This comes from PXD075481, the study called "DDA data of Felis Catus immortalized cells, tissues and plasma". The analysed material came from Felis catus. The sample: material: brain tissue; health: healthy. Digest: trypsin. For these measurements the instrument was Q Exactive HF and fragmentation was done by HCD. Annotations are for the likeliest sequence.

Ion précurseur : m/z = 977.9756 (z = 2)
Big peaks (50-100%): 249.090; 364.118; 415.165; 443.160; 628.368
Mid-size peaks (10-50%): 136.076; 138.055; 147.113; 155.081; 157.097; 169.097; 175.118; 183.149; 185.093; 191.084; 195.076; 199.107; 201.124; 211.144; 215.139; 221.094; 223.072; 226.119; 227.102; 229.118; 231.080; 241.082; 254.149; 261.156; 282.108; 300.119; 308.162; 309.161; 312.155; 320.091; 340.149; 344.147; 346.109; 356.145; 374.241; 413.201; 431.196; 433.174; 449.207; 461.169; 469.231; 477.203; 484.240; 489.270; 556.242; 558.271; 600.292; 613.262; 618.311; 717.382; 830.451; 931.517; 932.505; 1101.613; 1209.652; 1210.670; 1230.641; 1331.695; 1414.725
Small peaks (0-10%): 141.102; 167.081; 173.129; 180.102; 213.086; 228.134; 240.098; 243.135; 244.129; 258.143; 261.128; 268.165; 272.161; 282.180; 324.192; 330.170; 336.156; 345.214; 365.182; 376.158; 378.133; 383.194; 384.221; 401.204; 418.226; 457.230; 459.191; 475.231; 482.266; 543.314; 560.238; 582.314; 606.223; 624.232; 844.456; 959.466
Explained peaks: 249.090 b(2) | 364.118 b(3) | 261.156 y(2) | 618.311 y(5) | 717.382 y(6) | 1101.613 y(10) | 489.270 y(4) | 931.517 y(8) | 1331.695 y(12) | 147.113 y(1) | 449.207 a(4) | 477.203 b(4) | 221.094 a(2) | 185.093 b(2)-64 | 346.109 b(3)-18 | 231.080 b(2)-18 | 374.241 y(3) | 300.119 b(3)-64 | 830.451 y(7) | 344.147 int. VED | 1230.641 y(11) | 413.201 b(4)-64 | 254.149 int. GIT-18 | 600.292 y(5)-18 | 244.129 y(2)-17 | 401.204 int. TEGI | 272.161 int. GIT | 459.191 b(4)-18 | 560.238 b(5)-64 | 457.230 int. IVED | 378.133 int. M(+15.99)TE | 606.223 b(5)-18 | 624.232 b(5)
Candidate: M(+15.99)TDIM(+15.99)TEGITIVEDINK (prob. 0.99)
Theoretical neutral mass: 1953.9275 Da
Precursor mass error: +4.7 ppm
Share of listed intensity explained: 45%
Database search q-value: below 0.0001